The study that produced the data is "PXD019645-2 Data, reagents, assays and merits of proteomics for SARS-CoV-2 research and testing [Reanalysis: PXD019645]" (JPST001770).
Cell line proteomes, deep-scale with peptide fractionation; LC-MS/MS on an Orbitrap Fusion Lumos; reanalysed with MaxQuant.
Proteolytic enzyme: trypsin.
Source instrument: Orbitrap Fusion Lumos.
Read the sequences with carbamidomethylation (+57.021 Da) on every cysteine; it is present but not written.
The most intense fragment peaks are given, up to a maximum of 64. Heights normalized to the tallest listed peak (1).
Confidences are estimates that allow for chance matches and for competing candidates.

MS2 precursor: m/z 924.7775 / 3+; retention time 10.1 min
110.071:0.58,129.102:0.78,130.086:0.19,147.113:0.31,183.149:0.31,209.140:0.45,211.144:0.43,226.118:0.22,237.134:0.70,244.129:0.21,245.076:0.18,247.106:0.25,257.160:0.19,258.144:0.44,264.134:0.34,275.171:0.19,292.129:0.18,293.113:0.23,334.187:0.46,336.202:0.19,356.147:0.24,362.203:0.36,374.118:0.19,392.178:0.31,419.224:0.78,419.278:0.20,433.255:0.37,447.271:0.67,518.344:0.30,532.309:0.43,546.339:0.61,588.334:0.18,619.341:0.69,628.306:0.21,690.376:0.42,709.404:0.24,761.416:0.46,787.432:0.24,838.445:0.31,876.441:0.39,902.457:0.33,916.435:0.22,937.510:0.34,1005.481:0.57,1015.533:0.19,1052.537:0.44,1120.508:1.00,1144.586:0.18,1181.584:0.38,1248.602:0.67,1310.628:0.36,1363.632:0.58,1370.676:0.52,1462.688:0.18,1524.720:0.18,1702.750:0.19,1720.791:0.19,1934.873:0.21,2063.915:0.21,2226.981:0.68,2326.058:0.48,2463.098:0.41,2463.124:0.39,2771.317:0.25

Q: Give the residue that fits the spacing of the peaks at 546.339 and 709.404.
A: Measured gap 163.065 versus residue mass 163.063: a match to tyrosine (Y).

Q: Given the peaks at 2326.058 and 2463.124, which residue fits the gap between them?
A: The difference is 137.066, which corresponds to histidine (H), residue mass 137.059.

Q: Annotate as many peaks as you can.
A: 147.113 is y1, 275.171 is y2, 362.203 is y3, 419.224 is y4, 532.309 is y5, 619.341 is y6, 690.376 is y7, 761.416 is y8, 876.441 is y9, 1005.481 is y10, 1120.508 is y11, 1248.602 is y12, 1363.632 is y13, 1462.688 is y14, 1720.791 is y16, 1934.873 is y18, 2063.915 is y19, 2226.981 is y20, 2326.058 is y21, 2463.124 is y22, 211.144 is b2, 447.271 is b4, 546.339 is b5, 709.404 is b6, 838.445 is b7, 937.510 is b8, 1052.537 is b9, 1181.584 is b10, 1310.628 is b11, 1524.720 is b13, 129.102 is y1-18, 130.086 is y1-17, 257.160 is y2-18, 258.144 is y2-17, 183.149 is a2, 419.278 is a4, 518.344 is a5, 209.140 is int. VH-28, 237.134 is int. VH, 244.129 is int. DK, 245.076 is int. DE, 293.113 is int. YE, 334.187 is int. PVH, 336.202 is int. VHV, 374.118 is int. DEE, 392.178 is int. VYE, 433.255 is int. PVHV, 110.071 is imm H

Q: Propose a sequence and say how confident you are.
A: LPVHVYEVDEEVDKDEDAASLGSQK (prob. 0.99)

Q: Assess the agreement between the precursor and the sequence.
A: The calculated value is m/z 924.7785, and the resulting error is -1.1 ppm.

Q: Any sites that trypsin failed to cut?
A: Count: 1. Location: after K14.